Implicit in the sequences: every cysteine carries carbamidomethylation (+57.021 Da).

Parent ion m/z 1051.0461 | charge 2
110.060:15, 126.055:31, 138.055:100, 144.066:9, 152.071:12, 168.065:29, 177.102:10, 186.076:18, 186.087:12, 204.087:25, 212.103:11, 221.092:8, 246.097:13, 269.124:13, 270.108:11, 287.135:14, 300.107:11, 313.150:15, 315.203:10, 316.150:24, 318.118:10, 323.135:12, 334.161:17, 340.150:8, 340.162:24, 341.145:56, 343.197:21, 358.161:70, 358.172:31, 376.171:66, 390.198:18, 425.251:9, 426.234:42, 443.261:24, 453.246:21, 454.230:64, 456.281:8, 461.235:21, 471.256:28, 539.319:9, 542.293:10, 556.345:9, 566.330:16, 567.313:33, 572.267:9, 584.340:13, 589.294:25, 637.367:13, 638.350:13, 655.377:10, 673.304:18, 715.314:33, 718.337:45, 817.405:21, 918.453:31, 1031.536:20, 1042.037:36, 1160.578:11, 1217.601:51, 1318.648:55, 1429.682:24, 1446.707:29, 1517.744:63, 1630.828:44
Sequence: QGTAILAQTGELTVEQANEK
Estimated probability: 99%
Modified residues: none
Monoisotopic mass: 2100.0699 Da
Error: +3.7 ppm
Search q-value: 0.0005
Neutral mass: 2100.078 Da
Order taken from the database: Q1-G2, N18-K20
What each peak is:
186.09 b2
269.12 b3-H2O
270.11 b3-NH3
287.14 b3
340.16 b4-H2O
341.15 b4-NH3
343.20 internal GTAI
358.17 b4
390.20 y3
443.26 a5
453.25 b5-H2O
454.23 b5-NH3
461.24 y4
471.26 b5
556.35 a6
566.33 b6-H2O
567.31 b6-NH3
572.27 y5-NH3
584.34 b6
589.29 y5
637.37 b7-H2O
638.35 b7-NH3
655.38 b7
718.34 y6
817.41 y7
918.45 y8
1031.54 y9
1042.04 parent-H2O++
1160.58 y10
1217.60 y11
1318.65 y12
1429.68 y13-NH3
1446.71 y13
1517.74 y14
1630.83 y15

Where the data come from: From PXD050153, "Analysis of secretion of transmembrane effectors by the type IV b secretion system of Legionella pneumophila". The analysed material came from Legionella pneumophila. Digested with trypsin. Mass spectrometer: Q Exactive. Fragmentation method: HCD.